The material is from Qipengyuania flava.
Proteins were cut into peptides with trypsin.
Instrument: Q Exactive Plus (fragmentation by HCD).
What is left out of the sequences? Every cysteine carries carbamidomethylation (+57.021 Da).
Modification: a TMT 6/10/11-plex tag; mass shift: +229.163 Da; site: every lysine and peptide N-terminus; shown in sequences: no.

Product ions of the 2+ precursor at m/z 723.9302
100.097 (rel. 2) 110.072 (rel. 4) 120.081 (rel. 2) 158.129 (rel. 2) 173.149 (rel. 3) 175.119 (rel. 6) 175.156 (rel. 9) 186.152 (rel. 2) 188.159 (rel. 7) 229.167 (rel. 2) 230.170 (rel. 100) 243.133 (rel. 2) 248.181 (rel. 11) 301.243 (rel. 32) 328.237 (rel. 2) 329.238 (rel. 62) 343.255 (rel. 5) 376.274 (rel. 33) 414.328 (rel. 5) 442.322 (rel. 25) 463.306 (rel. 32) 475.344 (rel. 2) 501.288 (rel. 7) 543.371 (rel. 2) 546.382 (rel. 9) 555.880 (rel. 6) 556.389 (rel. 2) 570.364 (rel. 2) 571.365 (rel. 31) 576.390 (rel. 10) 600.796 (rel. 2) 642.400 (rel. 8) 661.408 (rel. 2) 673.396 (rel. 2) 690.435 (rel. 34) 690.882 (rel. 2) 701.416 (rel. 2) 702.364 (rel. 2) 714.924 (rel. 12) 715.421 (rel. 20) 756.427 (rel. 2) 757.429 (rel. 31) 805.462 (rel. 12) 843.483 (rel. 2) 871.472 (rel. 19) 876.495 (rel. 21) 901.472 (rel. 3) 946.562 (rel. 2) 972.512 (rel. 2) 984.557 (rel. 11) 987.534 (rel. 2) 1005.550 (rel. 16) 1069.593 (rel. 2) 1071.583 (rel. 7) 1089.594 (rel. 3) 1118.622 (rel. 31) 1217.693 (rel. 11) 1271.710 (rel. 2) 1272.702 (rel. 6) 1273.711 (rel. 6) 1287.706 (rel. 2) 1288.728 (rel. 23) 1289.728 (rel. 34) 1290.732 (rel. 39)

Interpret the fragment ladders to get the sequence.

The precursor is at m/z 723.9302, its charge is 2+, and its neutral mass is 1445.846 Da.

y series, read from the C-terminus, starting from water plus a proton (19.018):
y1 376.274: +357.256 = K(+229.16)
y2 463.306: +87.032 = S
y3 576.390: +113.084 = L/I
y4 690.435: +114.045 = N
y5 805.462: +115.027 = a mass that would fit D
y6 876.495: +71.033 = A
y7 1005.550: +129.055 = E
y8 1118.622: +113.072 = L/I
How far from the last y ion to MH+? 328.23 = V with the terminal +229.16

b ions read from the N-terminal end; the starting point is a proton (1.007):
b1 329.238: +328.231 = V with the terminal +229.16
b2 442.322: +113.084 = L/I
b3 571.365: +129.043 = E
b4 642.400: +71.035 = A
b5 757.429: +115.029 = a mass that would fit D
b6 871.472: +114.043 = N
b7 984.557: +113.085 = L/I
b8 1071.583: +87.026 = S
Delta (MH+ - H2O - last b): 357.26 = K(+229.16)

Reading, N- to C-terminus: VLEA[gap 115.029]NLSK (unresolved stretches are given as masses). L = Leu or Ile.

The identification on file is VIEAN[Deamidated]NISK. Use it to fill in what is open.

N[Deamidated] weighs 115.027, for the gap of 115.029.
The peptide's calculated mass is 1445.850 Da.

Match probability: 0.99
Peak assignments:
230.170: whole tag
329.238: b1
690.435: y4
376.274: y1
301.243: a1
463.306: y2
757.429: b5
571.365: b3
1118.622: y8
442.322: b2
876.495: y6
715.421: prec-NH3²⁺
871.472: b6
1005.550: y7
805.462: y5
714.924: prec-H2O²⁺
984.557: b7
576.390: y3
642.400: b4
1071.583: b8
414.328: a2
543.371: a3
987.534: y7-H2O
243.133: IE internal